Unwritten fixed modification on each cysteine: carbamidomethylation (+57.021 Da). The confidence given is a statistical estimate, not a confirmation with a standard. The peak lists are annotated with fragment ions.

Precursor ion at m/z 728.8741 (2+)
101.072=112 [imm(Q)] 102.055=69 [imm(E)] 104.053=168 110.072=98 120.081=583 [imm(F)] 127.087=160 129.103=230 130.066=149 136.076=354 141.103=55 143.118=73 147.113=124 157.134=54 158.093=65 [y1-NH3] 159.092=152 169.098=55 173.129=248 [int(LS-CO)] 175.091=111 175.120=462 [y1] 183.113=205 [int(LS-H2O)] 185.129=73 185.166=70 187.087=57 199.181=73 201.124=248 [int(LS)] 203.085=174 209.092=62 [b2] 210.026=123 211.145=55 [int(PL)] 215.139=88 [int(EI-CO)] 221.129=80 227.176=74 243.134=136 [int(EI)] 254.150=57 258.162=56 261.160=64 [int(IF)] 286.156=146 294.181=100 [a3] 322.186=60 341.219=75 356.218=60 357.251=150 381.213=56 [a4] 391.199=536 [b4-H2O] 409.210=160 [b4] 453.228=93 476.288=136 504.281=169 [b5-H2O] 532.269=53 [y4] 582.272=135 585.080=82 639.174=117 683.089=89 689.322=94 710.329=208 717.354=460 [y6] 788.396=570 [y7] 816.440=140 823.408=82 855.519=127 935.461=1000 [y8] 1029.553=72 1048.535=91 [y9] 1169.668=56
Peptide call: [Gln->pyro-Glu]-QPLSIFAGQEIDR (99%)
Formula: C65H101N17O21; Calculated mass: 1455.7358 Da; Share of listed intensity explained: 55%; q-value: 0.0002; Neutral mass: 1455.734 Da

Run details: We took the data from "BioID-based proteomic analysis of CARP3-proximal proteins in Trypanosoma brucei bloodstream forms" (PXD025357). Sample source (organism): Trypanosoma brucei. The sample: material: cells; time: bloodstream form. For digestion, trypsin was used. The instrument in this experiment was Q Exactive. Note that fragments of known charge are reported as if singly charged.